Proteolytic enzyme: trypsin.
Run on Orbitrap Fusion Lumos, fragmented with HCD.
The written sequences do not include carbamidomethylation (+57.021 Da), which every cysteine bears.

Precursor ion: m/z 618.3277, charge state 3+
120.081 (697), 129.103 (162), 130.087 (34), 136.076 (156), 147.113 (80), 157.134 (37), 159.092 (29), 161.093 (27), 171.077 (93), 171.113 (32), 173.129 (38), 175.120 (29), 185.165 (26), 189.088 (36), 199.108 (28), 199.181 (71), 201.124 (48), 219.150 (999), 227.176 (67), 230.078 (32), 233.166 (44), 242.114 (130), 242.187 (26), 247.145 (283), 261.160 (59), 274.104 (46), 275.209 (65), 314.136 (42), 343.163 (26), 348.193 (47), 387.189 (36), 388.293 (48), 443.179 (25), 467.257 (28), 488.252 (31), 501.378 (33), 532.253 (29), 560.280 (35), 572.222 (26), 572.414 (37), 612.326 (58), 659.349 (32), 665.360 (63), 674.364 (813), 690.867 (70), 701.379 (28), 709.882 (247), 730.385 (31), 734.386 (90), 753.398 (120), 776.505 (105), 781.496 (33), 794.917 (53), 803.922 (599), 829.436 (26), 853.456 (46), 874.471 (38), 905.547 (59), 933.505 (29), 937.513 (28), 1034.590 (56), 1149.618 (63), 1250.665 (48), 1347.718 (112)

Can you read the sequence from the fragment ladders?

The precursor ion at m/z 618.3277 carries charge 3+, so its neutral mass is 1851.961 Da.

y series | from C-terminus | start H2O + H+ (19.018):
y1 147.113: +128.095 = K
y2 275.209: +128.096 = K
y3 388.293: +113.084 = L/I
y4 501.378: +113.085 = L/I
y5 572.414: +71.036 = A
y7 776.505: +204.091 = a gap that may be F + G (this step gives no order)
y8 905.547: +129.042 = E
y9 1034.590: +129.043 = E
y10 1149.618: +115.028 = D
y11 1250.665: +101.047 = T
y12 1347.718: +97.053 = P
Gap between the last y ion and the whole peptide (MH+): 505.25 = residues left unassigned

b series read N-terminus first; origin at a proton (1.007):
b2 247.145: +246.138 = a gap that may be F + V (this step gives no order)
b3 348.193: +101.048 = T

Given the precursor mass, the b ion at 348.193 and the y ion at 1347.718 break bonds that are 158.06 apart: a gap that may be A + S, or G + T (this step gives no order)

Combined: <246.138>T<158.06>PTDEE<204.091>ALLKK. These steps give only the mass of each gap. L stands for leucine or isoleucine, which have the same mass.

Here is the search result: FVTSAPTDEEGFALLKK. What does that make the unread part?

- FV: calculated 246.137, observed 246.138
- SA: calculated 158.069, observed 158.06
- GF: calculated 204.090, observed 204.091
Its calculated mass is 1851.962 Da, and the precursor gives 1851.961.

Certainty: 99%
Fragment matches:
ion	m/z
y1+	147.113
y2+	275.209
y3+	388.293
y4+	501.378
y5+	572.414
y7+	776.505
y8+	905.547
y9+	1034.590
y10+	1149.618
y11+	1250.665
y12+	1347.718
y12++	674.364
y13++	709.882
y14++	753.398
y15++	803.922
y16++	853.456
b2+	247.145
b3+	348.193
y1-H2O+	129.103
y1-NH3+	130.087
y12-H2O++	665.360
y15-H2O++	794.917
b5-H2O+	488.252
a2+	219.150
parent-H2O+++	612.326
internal TS-CO	161.093
internal TS-H2O	171.077
internal PT-CO	171.113
internal VT-CO	173.129
internal TS	189.088
internal PT	199.108
internal LL-CO	199.181
internal VT	201.124
internal LL	227.176
internal LK	242.187
internal PTD	314.136
internal PTDE	443.179
internal PTDEE	572.222
F immonium	120.081